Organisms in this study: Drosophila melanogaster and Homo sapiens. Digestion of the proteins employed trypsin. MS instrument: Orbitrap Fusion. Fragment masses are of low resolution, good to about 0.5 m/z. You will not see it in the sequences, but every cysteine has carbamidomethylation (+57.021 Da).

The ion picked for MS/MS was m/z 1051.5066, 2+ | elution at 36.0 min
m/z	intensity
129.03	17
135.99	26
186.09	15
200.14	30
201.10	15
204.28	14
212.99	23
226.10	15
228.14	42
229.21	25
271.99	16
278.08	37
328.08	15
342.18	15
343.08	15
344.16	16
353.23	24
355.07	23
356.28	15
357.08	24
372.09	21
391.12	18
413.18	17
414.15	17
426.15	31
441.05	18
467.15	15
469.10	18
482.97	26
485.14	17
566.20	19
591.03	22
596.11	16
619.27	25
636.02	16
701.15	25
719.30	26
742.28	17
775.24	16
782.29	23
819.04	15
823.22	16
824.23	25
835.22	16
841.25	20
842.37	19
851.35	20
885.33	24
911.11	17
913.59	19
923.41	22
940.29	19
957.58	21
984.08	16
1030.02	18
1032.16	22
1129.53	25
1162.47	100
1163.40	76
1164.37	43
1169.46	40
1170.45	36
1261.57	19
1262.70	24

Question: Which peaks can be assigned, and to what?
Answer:
- 129.03: y1-H2O
- 200.14: a2
- 228.14: b2
- 278.08: y2
- 357.08: b3
- 414.15: b4
- 467.15: b5-H2O
- 485.14: b5
- 824.23: b8-NH3
- 841.25: b8
- 923.41: b9-NH3
- 940.29: b9
- 1162.47: y10
- 1163.40: y10 isotope
- 1261.57: y11

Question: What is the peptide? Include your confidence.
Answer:
- NLEGADQLVPDDLMELAMK, probability 0.99

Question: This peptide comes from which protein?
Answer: ATP-dependent RNA helicase DDX42 (DmRH27, Q9VTC1, Drosophila melanogaster), residues 632 to 650.